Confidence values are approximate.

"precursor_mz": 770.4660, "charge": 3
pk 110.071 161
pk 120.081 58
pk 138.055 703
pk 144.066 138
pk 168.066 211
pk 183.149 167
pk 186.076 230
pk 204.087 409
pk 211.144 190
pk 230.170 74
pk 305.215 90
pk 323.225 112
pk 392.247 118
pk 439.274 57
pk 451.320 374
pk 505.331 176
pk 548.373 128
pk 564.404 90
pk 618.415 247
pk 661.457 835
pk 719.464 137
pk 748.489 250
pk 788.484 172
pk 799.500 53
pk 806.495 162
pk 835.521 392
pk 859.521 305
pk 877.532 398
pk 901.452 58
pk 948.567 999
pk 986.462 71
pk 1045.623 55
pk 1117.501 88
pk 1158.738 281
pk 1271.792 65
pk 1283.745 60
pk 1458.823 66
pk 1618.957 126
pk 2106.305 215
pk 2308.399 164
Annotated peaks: 451.320 -> y1+ +K(tmtpro) | 564.404 -> y2+ +L | 661.457 -> y3+ +P | 748.489 -> y4+ +S | 835.521 -> y5+ +S | 1158.738 -> y8+ +PLI | 392.247 -> b1+ +(tmtpro)-S | 505.331 -> b2+ +I | 618.415 -> b3+ +I | 719.464 -> b4+ +T | 806.495 -> b5+ +S | 877.532 -> b6+ +A | 948.567 -> b7+ +A | 1045.623 -> b8+ +P | 1271.792 -> b10+ +LI | 788.484 -> b5-H2O+ | 859.521 -> b6-H2O+ | 138.055 -> ox HexNAc fragment | 144.066 -> ox HexNAc fragment | 168.066 -> ox HexNAc-2H2O | 186.076 -> ox HexNAc-H2O | 204.087 -> ox HexNAc | 2106.305 -> Y0+ | 183.149 -> internal-PL-CO | 211.144 -> internal-PL | 305.215 -> tag ion
ID: (tmtpro)-SIITSAAPLISSPLK(tmtpro) and O-linked sugar of composition HexNAc1 (+203.079 Da), position not fixed by the fragments
Conf.: 90%
Other contenders: none
Observed mass: 2308.376 Da

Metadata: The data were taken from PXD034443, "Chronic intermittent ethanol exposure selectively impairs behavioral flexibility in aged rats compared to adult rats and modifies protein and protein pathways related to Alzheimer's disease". The analysed material came from Rattus norvegicus. The sample: material: hippocampus; time: aged (70 weeks old at start); tmt mix: ethanol gavage and water gavage rats; fraction: 18. The peptides come from proteins digested with trypsin. The mass spectrometer used for acquisition was Q Exactive HF.